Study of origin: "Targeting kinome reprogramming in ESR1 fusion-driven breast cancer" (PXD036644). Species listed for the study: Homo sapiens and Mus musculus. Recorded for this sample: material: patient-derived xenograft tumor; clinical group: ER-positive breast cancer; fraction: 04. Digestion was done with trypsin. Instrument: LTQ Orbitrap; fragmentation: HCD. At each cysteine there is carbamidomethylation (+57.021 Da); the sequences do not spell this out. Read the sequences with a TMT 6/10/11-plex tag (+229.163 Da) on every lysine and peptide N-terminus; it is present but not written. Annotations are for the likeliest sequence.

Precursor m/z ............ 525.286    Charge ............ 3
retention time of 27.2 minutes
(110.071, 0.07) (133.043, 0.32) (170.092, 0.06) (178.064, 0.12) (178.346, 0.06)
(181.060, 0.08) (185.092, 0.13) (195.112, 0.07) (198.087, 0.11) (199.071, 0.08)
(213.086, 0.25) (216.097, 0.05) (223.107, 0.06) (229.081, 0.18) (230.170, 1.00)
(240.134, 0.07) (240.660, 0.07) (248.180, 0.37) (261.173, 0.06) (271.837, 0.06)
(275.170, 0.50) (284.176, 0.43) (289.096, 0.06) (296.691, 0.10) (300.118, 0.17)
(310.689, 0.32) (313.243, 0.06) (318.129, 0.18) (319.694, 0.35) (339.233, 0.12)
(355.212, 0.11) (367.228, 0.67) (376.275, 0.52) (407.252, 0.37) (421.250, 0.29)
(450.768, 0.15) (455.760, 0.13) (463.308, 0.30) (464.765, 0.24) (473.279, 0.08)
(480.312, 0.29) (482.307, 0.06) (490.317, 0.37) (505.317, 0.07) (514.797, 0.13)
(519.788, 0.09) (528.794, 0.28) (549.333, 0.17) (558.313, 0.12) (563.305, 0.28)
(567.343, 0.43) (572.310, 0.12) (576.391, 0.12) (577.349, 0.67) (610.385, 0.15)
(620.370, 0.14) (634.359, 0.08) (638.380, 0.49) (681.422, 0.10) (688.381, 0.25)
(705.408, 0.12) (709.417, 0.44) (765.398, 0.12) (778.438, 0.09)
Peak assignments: y1+ 376.28; y2+ 490.32; y3+ 577.35; y4+ 705.41; b1+ 367.23; b2+ 480.31; b2++ 240.66; b3+ 567.34; b3++ 284.18; b4+ 638.38; b4++ 319.69; b5+ 709.42; b5++ 355.21; y4-NH3+ 688.38; b3-H2O+ 549.33; b3-H2O++ 275.17; b4-H2O+ 620.37; b4-H2O++ 310.69; a1+ 339.23; a4+ 610.39; a5+ 681.42; internal QS-H2O 198.09; internal QS 216.10; internal CQ 289.10; H immonium 110.07; C(cam) immonium 133.04; tag ion 230.17
Best hit: HLSAACQSNK, probability 99%
Mods: only the fixed ones
Chemical formula: C60[13C]8H114N18[15N]2O20S
Theoretical neutral mass: 1572.8448 Da
Share of listed intensity explained: 61%
Bonds covered: 9 of 9
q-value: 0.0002
Neutral mass: 1572.836 Da
Residues whose order the peaks leave open: none